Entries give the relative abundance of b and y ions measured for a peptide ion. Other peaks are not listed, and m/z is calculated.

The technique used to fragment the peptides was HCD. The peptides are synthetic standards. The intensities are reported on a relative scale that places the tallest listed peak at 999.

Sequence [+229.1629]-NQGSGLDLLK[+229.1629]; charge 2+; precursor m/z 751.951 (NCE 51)
344.2131 999 b1 | 376.2757 509 y1 | 472.2717 350 b2 | 489.3598 160 y2 | 529.2932 260 b3 | 602.4438 110 y3
616.3252 240 b4 | 673.3467 240 b5 | 786.4307 90 b6 | 901.4577 310 b7

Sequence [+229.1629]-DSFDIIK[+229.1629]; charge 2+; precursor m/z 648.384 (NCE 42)
345.1971 390 b1 | 376.2757 519 y1 | 432.2292 180 b2 | 489.3598 230 y2 | 579.2976 80 b3 | 602.4438 190 y3
694.3245 999 b4 | 717.4708 60 y4 | 807.4086 180 b5 | 864.5392 20 y5 | 920.4927 50 b6 | 951.5712 50 y6

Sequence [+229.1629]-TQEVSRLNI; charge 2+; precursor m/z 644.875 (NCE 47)
132.1019 30 y1 | 246.1448 90 y2 | 331.2179 240 b1 | 359.2289 10 y3 | 459.2765 330 b2 | 465.7639 140 b6^2+
515.3300 30 y4 | 522.3060 20 b7^2+ | 579.3275 30 b8^2+ | 588.3190 999 b3 | 602.3621 50 y5 | 687.3875 250 b4
701.4304 80 y6 | 774.4195 130 b5 | 830.4730 40 y7 | 930.5206 20 b6 | 958.5316 40 y8

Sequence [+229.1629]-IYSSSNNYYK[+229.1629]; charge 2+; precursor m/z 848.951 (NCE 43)
343.2543 999 b1 | 376.2757 699 y1 | 506.3176 519 b2 | 539.3391 539 y2 | 593.3496 290 b3 | 680.3817 190 b4
702.4024 220 y3 | 767.4137 120 b5 | 816.4453 100 y4 | 881.4566 250 b6 | 930.4882 60 y5 | 995.4995 240 b7
1017.5203 70 y6 | 1158.5629 50 b8 | 1191.5844 40 y8 | 1354.6477 60 y9

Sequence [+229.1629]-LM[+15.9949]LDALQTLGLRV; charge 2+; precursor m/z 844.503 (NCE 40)
274.1874 48 y2 | 343.2543 738 b1 | 387.2714 24 y3 | 444.2929 95 y4 | 490.2897 95 b2 | 557.3770 119 y5
658.4246 95 y6 | 718.4007 95 b4 | 786.4832 95 y7 | 789.4378 214 b5 | 899.5673 95 y8 | 902.5219 143 b6
970.6044 999 y9 | 1030.5804 48 b7 | 1085.6313 214 y10 | 1198.7155 214 y11

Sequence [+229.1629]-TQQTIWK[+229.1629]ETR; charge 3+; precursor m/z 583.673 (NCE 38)
175.1190 459 y1 | 276.1666 999 y2 | 331.2179 143 b1 | 405.2092 41 y3 | 459.2765 204 b2 | 474.7769 92 y5^2+
531.3189 41 y6^2+ | 581.8427 71 y7^2+ | 587.3350 184 b3 | 645.8720 61 y8^2+ | 672.9056 275 b7^2+ | 688.3827 296 b4
709.9013 143 y9^2+ | 737.4269 744 b8^2+ | 762.4671 71 y4 | 787.9507 245 b9^2+ | 801.4668 194 b5 | 948.5464 122 y5

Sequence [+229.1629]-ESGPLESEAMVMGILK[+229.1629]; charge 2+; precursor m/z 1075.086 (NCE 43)
359.2128 749 b1 | 376.2757 999 y1 | 446.2448 450 b2 | 489.3598 529 y2 | 503.2663 509 b3 | 600.3190 180 b4
602.4438 90 y3 | 659.4653 270 y4 | 713.4031 320 b5 | 790.5058 180 y5 | 842.4457 360 b6 | 889.5742 80 y6
929.4777 130 b7 | 1020.6147 40 y7 | 1058.5204 240 b8 | 1091.6519 30 y8 | 1129.5575 260 b9 | 1260.5979 130 b10
1307.7264 30 y10 | 1359.6664 30 b11 | 1547.7283 30 b13

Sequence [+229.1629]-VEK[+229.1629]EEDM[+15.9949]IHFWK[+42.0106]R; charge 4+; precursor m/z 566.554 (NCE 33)
175.1190 120 y1 | 339.6897 30 y4^2+ | 345.2245 60 y2 | 408.2192 460 y5^2+ | 408.2732 50 b3^2+ | 458.2812 20 b2
464.7612 30 y6^2+ | 472.7945 90 b4^2+ | 529.2814 260 b9^3+ | 531.3038 460 y3 | 537.3158 170 b5^2+ | 538.2789 80 y7^2+
578.3042 70 b10^3+ | 594.8293 999 b6^2+ | 602.6451 20 y11^3+ | 668.3470 460 b7^2+ | 678.3722 809 y4 | 697.0325 50 b12^3+
724.8890 370 b8^2+ | 793.4185 20 b9^2+ | 815.4311 230 y5 | 928.5152 20 y6

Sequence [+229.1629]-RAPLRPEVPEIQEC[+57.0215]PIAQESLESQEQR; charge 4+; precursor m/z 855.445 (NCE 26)
175.1190 166 y1 | 303.1775 166 y2 | 432.2201 166 y3 | 539.3209 166 b12^3+ | 560.2787 166 y4 | 574.8587 111 b8^2+
582.3351 333 b13^3+ | 617.2889 111 y10^2+ | 635.6786 721 b14^3+ | 647.3107 721 y5 | 668.0295 111 b15^3+ | 687.9064 166 b10^2+
705.7242 444 b16^3+ | 729.4033 444 b17^3+ | 744.4484 222 b11^2+ | 757.8759 389 y13^2+ | 772.0895 222 b18^3+ | 776.3533 721 y6
808.4777 389 b12^2+ | 815.1037 500 b19^3+ | 844.1144 222 b20^3+ | 872.9990 999 b13^2+ | 881.8090 55 b21^3+ | 889.4374 444 y7
924.8232 278 b22^3+ | 953.0143 611 b14^2+ | 976.4694 888 y8 | 1039.5343 111 b25^3+ | 1058.0828 666 b16^2+ | 1093.6013 555 b17^2+
1105.5120 611 y9 | 1157.6306 222 b18^2+ | 1222.1519 111 b19^2+ | 1233.5706 500 y10 | 1265.6678 55 b20^2+ | 1304.6077 555 y11
1417.6918 55 y12 | 1514.7445 166 y13

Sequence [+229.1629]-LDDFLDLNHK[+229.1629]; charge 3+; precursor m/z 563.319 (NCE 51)
257.1710 100 y2^2+ | 343.2543 100 b1 | 376.2757 440 y1 | 458.2812 240 b2 | 513.3347 100 y2 | 573.3082 999 b3
627.3776 20 y3 | 720.3766 160 b4 | 833.4606 20 b5 | 948.4876 80 b6